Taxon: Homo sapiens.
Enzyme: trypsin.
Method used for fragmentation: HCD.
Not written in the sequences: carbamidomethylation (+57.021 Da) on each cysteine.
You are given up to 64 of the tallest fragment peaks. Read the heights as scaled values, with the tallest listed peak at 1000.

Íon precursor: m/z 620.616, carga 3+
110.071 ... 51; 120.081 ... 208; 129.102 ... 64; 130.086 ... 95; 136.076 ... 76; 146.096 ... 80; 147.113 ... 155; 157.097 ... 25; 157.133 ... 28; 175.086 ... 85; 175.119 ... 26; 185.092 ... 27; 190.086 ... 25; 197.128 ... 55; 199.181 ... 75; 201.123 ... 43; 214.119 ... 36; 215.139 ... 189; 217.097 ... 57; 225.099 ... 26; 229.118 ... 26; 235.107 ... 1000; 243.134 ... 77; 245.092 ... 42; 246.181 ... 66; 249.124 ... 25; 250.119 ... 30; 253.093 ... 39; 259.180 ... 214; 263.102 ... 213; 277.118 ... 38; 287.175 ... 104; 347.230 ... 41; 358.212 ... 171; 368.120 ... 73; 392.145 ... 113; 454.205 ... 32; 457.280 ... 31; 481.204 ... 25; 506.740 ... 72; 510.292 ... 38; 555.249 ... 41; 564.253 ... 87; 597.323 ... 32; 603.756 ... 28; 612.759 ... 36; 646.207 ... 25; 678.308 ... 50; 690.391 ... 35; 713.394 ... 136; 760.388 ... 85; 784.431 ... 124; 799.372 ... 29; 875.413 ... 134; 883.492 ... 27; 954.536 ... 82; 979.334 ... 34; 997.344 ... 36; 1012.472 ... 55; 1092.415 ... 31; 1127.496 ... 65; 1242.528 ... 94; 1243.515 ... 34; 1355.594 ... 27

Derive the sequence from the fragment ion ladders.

The precursor at m/z 620.616 with charge 3+ has a neutral mass of 1858.826 Da.

In the y series, reading runs from the C-terminus and begins at water plus a proton (19.018):
y1 147.113: +128.095 = K
y2 246.181: +99.068 = V
y3 347.230: +101.049 = T
y4 510.292: +163.062 = Y
y5 597.323: +87.031 = S
y6 760.388: +163.065 = Y
y7 875.413: +115.025 = D
y8 1012.472: +137.059 = H
y9 1127.496: +115.024 = a mass that would fit D
y10 1242.528: +115.032 = D
End of the y ladder to MH+: 617.31 = residues left unassigned

Reading the b ions from the N-terminus, with a proton (1.007) as the start:
b2 263.102: +262.095 = a gap (could be D + F, or M + M, in either order)
b3 392.145: +129.043 = E

The complement of y 1242.528 lies 226.17 from b 392.145: a mass that would fit L/I + L/I

From these steps alone: <gap 262.095>E<gap 226.17>D<gap 115.024>HDYSYTVK.

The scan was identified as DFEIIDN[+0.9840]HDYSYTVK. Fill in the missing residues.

262.095: DF, 262.095 by calculation
226.17: II, 226.168 by calculation
115.024: N[+0.9840], 115.027 by calculation
Whole peptide: calculated 1858.826 Da, measured 1858.826.

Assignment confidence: near certain, 99%
Peak identities: a2 235.107 | b2 263.102 | Imm-F 120.081 | int. EI-CO 215.139 | y1 147.113 | y7 875.413 | b3 392.145 | y1-NH3 130.086 | y10 1242.528 | y9²⁺ 564.253 | y6 760.388 | int. EI 243.134 | Imm-Y 136.076 | int. DN[+0.9840]H 368.120 | y8²⁺ 506.740 | y2 246.181 | y9 1127.496 | y1-H2O 129.102 | y8 1012.472 | Imm-H 110.071 | y11²⁺ 678.308 | int. TV 201.123 | b2-H2O 245.092 | y9-H2O²⁺ 555.249 | y3 347.230 | int. N[+0.9840]H 253.093 | int. FE 277.118 | y4 510.292 | y10-H2O²⁺ 612.759 | y5 597.323 | y13²⁺ 799.372 | int. N[+0.9840]H-CO 225.099 | int. ID 229.118 | int. FE-CO 249.124 | int. IDN[+0.9840]H 481.204